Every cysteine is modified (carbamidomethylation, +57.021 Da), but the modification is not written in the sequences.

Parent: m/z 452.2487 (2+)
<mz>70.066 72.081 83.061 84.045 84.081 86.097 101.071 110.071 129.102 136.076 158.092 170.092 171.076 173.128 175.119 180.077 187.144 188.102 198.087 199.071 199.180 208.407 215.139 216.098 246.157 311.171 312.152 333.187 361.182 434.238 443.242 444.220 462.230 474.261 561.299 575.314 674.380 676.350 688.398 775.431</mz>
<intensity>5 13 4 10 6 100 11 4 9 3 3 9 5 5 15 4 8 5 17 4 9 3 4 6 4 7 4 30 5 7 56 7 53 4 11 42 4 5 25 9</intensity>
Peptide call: QSLLESAR
ID confidence: 99%
Molecular formula: C37H66N12O14
Backbone bonds with an ion: 7 of 7
Taxon: Amycolatopsis mediterranei
Observed mass: 902.483 Da
Stretches of unproven order: none
Annotation:
86.097 → immonium L/I
443.242 → prec-H2O^2
462.230 → y4
575.314 → y5
333.187 → y3
688.398 → y6
198.087 → b2-H2O
175.119 → y1
101.071 → a1
84.045 → immonium E-H2O
775.431 → y7
444.220 → y4-H2O
311.171 → b3-H2O
216.098 → b2
188.102 → a2
312.152 → b3-NH3
246.157 → y2
199.071 → b2-NH3
158.092 → y1-NH3

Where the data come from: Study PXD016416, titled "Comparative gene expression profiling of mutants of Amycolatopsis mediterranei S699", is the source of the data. This one is from Amycolatopsis mediterranei S699. Conditions of this sample: material: cells. Cleavage enzyme: trypsin. Spectra were acquired on Q Exactive.